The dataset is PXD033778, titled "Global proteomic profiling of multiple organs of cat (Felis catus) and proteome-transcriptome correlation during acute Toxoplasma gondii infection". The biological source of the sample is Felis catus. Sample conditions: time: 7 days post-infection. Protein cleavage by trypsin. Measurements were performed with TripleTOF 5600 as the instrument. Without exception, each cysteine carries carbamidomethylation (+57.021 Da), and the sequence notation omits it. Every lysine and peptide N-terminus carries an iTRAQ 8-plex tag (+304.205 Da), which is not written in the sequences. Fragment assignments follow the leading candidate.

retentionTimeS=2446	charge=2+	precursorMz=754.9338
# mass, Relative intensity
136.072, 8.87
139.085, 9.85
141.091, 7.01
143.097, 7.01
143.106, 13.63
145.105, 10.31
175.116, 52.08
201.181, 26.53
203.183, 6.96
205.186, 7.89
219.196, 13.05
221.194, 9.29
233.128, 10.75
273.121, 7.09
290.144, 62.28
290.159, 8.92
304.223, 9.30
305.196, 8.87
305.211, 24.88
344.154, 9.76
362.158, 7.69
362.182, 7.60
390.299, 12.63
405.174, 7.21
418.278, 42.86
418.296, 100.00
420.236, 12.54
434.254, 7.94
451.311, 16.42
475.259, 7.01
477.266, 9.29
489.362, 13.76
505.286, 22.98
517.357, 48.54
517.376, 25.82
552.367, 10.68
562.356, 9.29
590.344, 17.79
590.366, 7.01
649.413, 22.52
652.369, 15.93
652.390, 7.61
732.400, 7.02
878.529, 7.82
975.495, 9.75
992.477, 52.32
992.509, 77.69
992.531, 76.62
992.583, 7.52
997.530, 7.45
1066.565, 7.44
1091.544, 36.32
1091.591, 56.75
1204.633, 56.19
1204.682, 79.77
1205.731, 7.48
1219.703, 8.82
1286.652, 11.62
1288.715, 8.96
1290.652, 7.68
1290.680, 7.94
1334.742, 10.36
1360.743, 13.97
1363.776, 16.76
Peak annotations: y1 = 175.116 | y2-NH3 = 273.121 | y2 = 290.144 | whole tag = 305.211 | a1 = 390.299 | y3 = 405.174 | b1 = 418.296 | a2 = 489.362 | b2 = 517.357 | y6 = 732.400 | b5 = 878.529 | y8-NH3 = 975.495 | y8 = 992.509 | y9 = 1091.591 | b8 = 1219.703 | b9 = 1334.742
Candidate: LVPYTLLDDR (prob. 99%)
Modified residues: only the fixed ones
Backbone bonds with an ion: 7 of 9
Residues the ladder does not order: P3-Y4